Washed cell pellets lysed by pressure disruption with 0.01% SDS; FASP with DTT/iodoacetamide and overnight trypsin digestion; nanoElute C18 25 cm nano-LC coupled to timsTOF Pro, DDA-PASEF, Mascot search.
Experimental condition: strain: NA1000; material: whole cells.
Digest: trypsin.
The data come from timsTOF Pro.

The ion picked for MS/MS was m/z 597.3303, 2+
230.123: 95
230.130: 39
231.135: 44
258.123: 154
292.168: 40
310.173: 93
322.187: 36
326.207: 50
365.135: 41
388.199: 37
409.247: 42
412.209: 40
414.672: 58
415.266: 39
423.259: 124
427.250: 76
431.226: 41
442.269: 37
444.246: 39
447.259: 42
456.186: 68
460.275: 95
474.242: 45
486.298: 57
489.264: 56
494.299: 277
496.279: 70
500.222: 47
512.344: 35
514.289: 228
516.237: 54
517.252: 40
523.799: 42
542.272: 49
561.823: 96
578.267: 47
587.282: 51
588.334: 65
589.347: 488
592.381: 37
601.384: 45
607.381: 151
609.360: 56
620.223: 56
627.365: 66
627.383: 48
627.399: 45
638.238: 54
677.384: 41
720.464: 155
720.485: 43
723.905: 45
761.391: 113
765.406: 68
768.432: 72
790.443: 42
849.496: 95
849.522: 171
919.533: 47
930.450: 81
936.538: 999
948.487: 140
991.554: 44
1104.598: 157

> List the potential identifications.
AWSELLALYK
Chance of being right: 0.99

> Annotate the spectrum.
230.130: a2, 258.123: b2, 310.173: y2, 423.259: y3, 456.186: b4-H2O, 494.299: y4, 587.282: b5, 607.381: y5, 720.464: y6, 936.538: y8, 1104.598: y9-H2O

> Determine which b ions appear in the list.
b2 and b5.

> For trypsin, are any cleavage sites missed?
Zero missed sites.